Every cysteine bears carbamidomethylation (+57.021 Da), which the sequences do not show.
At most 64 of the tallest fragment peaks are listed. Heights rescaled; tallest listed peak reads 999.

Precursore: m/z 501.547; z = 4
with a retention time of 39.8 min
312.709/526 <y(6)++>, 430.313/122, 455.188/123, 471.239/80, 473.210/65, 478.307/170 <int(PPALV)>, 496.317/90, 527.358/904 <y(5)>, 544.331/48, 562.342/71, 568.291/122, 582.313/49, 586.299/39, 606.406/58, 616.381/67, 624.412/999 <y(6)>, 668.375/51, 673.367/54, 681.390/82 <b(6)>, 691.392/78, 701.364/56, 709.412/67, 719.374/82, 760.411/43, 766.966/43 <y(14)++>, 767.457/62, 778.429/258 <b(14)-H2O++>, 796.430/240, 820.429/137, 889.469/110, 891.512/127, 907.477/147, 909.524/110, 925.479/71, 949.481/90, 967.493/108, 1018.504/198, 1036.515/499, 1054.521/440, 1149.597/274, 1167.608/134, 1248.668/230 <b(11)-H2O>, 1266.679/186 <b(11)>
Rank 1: VIEEPLIHTFSLPPALVK
Match probability: 90%
PTMs: none
Molecular formula: C96H155N21O25
Explained intensity: 45%
Neutral mass: 2002.159 Da
Residues whose order the peaks leave open: V1-E4, P5-L6, I7-S11, P14-K18

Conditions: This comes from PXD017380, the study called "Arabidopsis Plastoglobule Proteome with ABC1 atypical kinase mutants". Taxonomy: Arabidopsis thaliana. Sample conditions: strain: Col-0; time: 2.5 weeks growth; medium: soil, 16 hour photoperiod. Cleavage enzyme: trypsin. MS/MS acquired on Q Exactive.